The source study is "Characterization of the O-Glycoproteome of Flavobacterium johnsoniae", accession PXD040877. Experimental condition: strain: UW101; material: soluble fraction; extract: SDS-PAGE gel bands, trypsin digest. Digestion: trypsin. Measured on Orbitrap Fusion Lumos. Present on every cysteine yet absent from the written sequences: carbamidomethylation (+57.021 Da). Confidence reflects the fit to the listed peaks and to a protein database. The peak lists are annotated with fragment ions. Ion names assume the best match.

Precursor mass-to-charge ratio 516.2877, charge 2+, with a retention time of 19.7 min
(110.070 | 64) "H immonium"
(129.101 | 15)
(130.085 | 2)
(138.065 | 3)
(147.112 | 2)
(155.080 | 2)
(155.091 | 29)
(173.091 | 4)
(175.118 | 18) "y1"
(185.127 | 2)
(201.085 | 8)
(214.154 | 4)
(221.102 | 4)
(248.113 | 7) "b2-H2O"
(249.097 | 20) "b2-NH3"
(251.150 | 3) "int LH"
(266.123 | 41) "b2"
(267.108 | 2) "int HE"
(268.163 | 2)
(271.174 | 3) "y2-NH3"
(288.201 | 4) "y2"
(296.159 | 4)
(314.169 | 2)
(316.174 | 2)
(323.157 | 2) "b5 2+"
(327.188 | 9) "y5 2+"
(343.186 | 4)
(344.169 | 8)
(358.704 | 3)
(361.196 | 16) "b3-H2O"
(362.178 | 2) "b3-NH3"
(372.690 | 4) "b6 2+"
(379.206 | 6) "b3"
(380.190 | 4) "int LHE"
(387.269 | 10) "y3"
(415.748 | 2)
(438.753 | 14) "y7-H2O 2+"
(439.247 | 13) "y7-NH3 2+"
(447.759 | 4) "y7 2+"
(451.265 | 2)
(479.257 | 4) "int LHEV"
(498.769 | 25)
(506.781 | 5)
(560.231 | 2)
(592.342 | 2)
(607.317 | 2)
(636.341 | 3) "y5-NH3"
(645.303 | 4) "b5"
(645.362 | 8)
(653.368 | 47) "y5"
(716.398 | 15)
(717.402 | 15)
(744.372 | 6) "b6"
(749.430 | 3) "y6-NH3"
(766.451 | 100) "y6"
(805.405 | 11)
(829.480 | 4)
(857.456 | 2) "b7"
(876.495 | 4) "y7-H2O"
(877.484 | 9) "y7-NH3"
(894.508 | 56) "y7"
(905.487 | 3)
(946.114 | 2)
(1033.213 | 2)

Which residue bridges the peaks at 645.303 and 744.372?
Difference 99.069, in line with valine (V) (residue mass 99.068).

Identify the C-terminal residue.
Arginine (R).

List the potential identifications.
1. HQLHEVIR, firm, 99%

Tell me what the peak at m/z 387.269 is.
At m/z 387.269 the ion is y3, which denotes the last 3 residues (VIR), charge 1+.